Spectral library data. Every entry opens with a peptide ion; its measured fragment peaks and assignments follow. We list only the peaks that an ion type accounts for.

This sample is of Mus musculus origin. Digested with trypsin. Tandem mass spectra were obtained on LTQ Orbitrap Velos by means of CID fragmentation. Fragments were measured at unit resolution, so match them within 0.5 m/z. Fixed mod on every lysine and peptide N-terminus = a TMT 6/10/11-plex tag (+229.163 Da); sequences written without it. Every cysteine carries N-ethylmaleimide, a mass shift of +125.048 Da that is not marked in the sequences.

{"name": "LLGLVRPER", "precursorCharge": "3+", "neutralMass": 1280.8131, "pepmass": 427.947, "ions": [[175.2, 242, "y1"], [343.3, 127, "b1"], [383.2, 46, "y3-H2O"], [401.3, 392, "y3"], [413.8, 133, "y7++"], [441.4, 201, "b6++"], [456.4, 65, "b2"], [470.4, 143, "y8++"], [489.9, 70, "b7++"], [513.4, 430, "b3"], [514.4, 52, "b3 M+1"], [554.4, 999, "b8++"], [557.3, 59, "y4"], [626.4, 417, "b4"], [627.4, 53, "b4 M+1"], [639.4, 170, "y5-NH3"], [725.5, 89, "b5"]]}
Est. probability: 0.99

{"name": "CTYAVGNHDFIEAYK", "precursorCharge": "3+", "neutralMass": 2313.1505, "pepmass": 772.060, "ions": [[376.4, 150, "y1"], [539.4, 216, "y2"], [600.7, 110, "b8++"], [610.3, 309, "y3"], [611.5, 111, "y3 M+1"], [658.5, 999, "b9++"], [732.1, 784, "b10++"], [739.4, 595, "y4"], [788.7, 436, "b11++"], [844.0, 110, "b12-H2O++"], [852.6, 377, "y5"], [888.9, 575, "b13++"], [892.4, 83, "b5"], [949.6, 79, "b6"], [970.2, 223, "b14++"], [999.5, 240, "y6"], [1063.4, 147, "b7"], [1114.5, 121, "y7"], [1115.6, 105, "y7 M+1"]]}
Est. probability: 0.99

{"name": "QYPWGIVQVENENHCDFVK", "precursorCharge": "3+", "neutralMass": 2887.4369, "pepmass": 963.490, "ions": [[376.3, 392, "y1"], [521.3, 396, "b2"], [551.8, 291, "y6++"], [622.4, 600, "y3"], [730.2, 215, "y9++"], [737.4, 281, "y4"], [861.4, 455, "b5"], [949.0, 300, "y13-H2O++"], [974.5, 279, "b6"], [975.5, 207, "b6 M+1"], [1073.5, 423, "b7"], [1074.5, 270, "b7 M+1"], [1102.5, 273, "y6"], [1103.6, 220, "y6 M+1"], [1134.3, 568, "b16++"], [1185.1, 999, "y17++"], [1201.8, 297, "b8"], [1202.6, 207, "b8 M+1"], [1216.5, 320, "y7"], [1217.6, 226, "y7 M+1"], [1266.4, 394, "y18++"], [1300.6, 225, "b9"], [1301.6, 206, "b9 M+1"], [1429.7, 201, "b10"]]}
Est. probability: 0.99